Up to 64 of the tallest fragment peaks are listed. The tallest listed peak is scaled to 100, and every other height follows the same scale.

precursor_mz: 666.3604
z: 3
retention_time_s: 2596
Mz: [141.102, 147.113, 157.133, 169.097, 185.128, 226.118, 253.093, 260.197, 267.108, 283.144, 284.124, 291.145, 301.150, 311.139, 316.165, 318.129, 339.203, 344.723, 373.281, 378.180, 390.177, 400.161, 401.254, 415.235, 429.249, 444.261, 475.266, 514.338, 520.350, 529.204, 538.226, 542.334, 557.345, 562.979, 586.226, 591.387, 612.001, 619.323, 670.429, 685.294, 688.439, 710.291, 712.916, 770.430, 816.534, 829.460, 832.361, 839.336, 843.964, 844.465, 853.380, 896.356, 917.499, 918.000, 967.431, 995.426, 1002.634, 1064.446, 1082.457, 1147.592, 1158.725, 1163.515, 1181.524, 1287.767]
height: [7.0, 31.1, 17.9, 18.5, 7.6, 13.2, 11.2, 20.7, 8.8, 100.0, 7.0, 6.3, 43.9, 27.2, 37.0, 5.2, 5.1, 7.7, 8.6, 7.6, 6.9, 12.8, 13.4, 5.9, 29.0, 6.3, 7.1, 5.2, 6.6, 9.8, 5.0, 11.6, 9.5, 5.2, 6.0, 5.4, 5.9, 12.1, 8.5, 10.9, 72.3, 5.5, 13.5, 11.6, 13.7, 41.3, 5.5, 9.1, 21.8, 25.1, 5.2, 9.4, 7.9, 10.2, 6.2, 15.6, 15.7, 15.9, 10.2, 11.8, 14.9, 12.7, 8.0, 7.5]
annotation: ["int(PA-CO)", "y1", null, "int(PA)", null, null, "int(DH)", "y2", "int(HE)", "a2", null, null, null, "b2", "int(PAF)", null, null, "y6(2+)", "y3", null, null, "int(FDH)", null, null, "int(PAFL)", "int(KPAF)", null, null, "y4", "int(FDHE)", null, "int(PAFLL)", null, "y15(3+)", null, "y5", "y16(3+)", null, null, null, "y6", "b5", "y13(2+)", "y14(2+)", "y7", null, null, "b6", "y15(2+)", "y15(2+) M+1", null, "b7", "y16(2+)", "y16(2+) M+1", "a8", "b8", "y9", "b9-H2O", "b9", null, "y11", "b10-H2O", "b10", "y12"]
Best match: YFFDHEGVSVKPAFLLK
Reliability: high
Mods: none
Chemical formula: C98H141N21O24
Error: +6.8 ppm
Share of listed intensity explained: 72%
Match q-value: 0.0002
Measured neutral mass: 1996.059 Da

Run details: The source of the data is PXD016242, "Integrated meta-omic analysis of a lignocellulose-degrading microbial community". Sample conditions: organism: SEM1b microbial consortium (Ruminiclostridium thermocellum, Coprothermobacter proteolyticus, Methanothermobacter thermautotrophicus and others); material: cells from culture; medium: spruce cellulose medium; time: 23 h. The sample was digested using trypsin. Recorded with HCD fragmentation (instrument: Q Exactive).